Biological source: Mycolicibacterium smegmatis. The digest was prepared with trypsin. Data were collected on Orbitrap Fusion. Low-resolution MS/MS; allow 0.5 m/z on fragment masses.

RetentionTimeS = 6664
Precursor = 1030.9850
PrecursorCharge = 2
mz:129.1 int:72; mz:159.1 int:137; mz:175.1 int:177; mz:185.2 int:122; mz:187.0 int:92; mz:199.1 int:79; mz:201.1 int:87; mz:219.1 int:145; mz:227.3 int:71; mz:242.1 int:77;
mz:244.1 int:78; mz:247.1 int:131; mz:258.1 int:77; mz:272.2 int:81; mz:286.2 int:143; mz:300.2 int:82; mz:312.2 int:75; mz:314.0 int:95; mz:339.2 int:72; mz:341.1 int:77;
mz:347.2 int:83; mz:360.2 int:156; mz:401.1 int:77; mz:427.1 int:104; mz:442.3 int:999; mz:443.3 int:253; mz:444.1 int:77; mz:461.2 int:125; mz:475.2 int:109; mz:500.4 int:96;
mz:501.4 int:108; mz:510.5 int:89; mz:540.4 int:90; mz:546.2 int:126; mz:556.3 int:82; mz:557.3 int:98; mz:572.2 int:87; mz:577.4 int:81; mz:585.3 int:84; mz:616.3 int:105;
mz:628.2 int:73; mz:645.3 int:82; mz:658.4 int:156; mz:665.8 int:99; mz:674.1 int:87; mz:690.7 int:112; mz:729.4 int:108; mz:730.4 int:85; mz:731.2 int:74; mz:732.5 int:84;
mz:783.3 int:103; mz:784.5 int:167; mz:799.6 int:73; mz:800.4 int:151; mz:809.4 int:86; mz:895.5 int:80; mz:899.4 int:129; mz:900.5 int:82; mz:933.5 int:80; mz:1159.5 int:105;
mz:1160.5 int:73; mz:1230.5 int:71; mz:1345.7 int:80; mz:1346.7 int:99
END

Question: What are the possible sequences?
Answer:
1) DMLDAVADAMEVAATDPAVR [99%]

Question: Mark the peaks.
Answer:
- 175.1: y1
- 442.3: y4
- 557.3: y5
- 658.4: y6
- 729.4: y7
- 800.4: y8
- 899.4: y9
- 1159.5: y11
- 1230.5: y12
- 616.3: y12^2
- 1345.7: y13
- 247.1: b2
- 360.2: b3
- 475.2: b4
- 546.2: b5
- 645.3: b6
- 783.3: y8-17
- 628.2: b6-17
- 219.1: a2
- 443.3: y4+i
- 900.5: y9+i
- 1160.5: y11+i

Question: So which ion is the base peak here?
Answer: m/z 442.3, ion y4, the last 4 residues (PAVR), charge 1+.

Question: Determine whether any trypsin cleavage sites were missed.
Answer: The peptide contains none.

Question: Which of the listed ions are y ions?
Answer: y1, y4, y5, y6, y7, y8, y9, y11, y12 and y13.

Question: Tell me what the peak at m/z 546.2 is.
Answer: Ion: b5. m/z: 546.2. Corresponds to the first 5 residues (DMLDA), charge 1+.